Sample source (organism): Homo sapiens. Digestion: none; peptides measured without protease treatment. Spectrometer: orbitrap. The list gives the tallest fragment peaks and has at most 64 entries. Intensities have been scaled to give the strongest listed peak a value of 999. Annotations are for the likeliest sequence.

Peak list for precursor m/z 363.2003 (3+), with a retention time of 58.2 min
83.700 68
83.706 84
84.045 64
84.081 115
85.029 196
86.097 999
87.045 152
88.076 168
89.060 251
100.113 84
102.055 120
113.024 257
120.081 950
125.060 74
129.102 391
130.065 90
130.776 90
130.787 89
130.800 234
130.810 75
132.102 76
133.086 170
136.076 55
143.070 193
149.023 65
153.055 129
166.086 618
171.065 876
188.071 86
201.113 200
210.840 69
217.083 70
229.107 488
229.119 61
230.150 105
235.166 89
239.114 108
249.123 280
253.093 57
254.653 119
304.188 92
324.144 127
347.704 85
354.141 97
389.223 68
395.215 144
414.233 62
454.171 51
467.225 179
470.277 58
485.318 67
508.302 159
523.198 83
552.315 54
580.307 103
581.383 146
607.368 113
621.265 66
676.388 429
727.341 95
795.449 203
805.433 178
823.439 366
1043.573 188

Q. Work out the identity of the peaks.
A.
y1	166.086
b3	395.215
b4	508.302
b4^2+	254.653
b5	607.368
b5^2+	304.188
b6^2+	347.704
b7	823.439
b6-18	676.388
b7-18	805.433
a7	795.449
imm. E-18	84.045
imm. L/I	86.097
imm. E	102.055
imm. F	120.081

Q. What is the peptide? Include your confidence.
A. RTHLVSEVF - 99%

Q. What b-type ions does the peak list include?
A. b3, b4, b5, b6 and b7.